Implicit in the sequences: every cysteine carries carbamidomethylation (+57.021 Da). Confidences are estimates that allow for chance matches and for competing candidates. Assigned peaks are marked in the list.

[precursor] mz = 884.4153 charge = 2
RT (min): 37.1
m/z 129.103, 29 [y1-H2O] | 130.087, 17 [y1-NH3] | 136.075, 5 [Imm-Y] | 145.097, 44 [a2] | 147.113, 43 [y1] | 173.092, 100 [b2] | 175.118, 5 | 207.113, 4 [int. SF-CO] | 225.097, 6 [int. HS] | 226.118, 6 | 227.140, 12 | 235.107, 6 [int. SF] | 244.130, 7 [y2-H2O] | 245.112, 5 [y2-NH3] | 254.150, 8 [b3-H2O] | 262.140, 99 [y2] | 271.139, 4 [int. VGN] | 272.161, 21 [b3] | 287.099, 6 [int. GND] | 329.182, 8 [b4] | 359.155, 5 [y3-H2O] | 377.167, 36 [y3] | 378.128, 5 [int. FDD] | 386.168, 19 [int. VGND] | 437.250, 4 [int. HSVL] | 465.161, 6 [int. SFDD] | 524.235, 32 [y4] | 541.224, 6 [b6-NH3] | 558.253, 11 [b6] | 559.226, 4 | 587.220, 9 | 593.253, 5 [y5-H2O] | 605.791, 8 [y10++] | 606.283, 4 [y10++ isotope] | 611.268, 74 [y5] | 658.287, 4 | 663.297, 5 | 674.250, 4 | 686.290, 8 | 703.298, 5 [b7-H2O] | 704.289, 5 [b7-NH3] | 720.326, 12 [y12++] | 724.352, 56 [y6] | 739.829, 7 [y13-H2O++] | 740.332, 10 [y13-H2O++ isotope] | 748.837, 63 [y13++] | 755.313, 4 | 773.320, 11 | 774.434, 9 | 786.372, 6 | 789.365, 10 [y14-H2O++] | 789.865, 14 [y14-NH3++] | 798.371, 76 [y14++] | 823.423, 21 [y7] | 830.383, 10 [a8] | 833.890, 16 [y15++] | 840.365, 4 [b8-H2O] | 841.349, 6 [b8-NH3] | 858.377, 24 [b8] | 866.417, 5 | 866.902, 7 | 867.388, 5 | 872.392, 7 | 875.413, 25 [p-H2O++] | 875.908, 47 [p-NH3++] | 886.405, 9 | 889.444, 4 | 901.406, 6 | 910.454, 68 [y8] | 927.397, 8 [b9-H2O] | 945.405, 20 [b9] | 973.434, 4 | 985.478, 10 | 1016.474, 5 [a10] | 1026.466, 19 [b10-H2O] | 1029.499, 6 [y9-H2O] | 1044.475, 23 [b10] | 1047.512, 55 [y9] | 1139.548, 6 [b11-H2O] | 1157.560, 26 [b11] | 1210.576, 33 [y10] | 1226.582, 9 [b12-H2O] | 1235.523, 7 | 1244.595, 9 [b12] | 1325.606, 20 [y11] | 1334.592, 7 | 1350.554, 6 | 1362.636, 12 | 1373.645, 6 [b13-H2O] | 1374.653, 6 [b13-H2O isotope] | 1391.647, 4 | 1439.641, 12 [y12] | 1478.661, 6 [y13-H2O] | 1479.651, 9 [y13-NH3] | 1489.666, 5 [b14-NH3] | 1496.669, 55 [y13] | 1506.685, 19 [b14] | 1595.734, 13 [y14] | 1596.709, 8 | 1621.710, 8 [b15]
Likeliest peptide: TAVGNDYHSVLSFDDK 99%
Modified residues: none | Theoretical neutral mass: 1766.8111 Da | Matched intensity: 89% | Cleavages seen: 15 of 15 | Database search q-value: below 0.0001 | Taxon: Photorhabdus laumondii | Order taken from the database: none

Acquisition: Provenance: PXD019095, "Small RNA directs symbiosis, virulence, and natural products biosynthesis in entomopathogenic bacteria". The origin of the sample is Photorhabdus laumondii. Protein digestion was performed with trypsin. The data come from Q Exactive.